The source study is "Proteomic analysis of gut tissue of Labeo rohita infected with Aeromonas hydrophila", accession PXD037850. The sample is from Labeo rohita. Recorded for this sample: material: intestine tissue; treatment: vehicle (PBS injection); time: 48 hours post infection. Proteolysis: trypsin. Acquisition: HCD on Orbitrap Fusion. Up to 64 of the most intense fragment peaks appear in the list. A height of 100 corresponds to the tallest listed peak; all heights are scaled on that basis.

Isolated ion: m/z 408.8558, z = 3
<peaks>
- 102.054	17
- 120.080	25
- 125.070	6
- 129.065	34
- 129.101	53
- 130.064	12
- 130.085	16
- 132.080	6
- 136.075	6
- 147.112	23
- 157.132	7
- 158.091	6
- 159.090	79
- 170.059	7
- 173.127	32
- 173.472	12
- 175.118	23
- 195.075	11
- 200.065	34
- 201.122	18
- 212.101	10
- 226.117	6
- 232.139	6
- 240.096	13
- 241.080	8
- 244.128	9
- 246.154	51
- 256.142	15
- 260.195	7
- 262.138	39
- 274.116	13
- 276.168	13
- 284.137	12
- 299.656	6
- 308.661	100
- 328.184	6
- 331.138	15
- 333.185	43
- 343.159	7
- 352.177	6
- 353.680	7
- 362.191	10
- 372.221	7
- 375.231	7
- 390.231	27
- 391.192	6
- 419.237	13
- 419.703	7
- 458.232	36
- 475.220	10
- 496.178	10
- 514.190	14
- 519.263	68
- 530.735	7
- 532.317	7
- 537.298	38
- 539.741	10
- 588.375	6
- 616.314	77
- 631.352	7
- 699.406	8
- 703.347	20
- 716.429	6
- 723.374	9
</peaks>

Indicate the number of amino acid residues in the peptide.
It contains 9 residues.

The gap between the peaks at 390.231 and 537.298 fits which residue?
For a gap of 147.067, the match is phenylalanine (F), with residue mass 147.068.

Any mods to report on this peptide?
No reportable modification.

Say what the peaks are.
y1: 147.11
y2: 262.14
y3: 390.23
y4: 537.30
y5: 723.37
y5++: 362.19
y6++: 419.70
y1-H2O: 129.10
y1-NH3: 130.09
y2-H2O: 244.13
y3-H2O: 372.22
y5-NH3++: 353.68
y7-H2O++: 475.22
y8-NH3++: 539.74
b2-H2O: 240.10
b2-NH3: 241.08
a1: 102.05
int FKD: 391.19
immonium F: 120.08
immonium W: 159.09

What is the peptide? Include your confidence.
EQEDWFKDK [99%]

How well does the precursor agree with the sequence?
With a calculated m/z of 408.8559, the error comes to -0.2 ppm.

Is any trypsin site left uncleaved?
The missed-cleavage count is 1, with no cut after K7.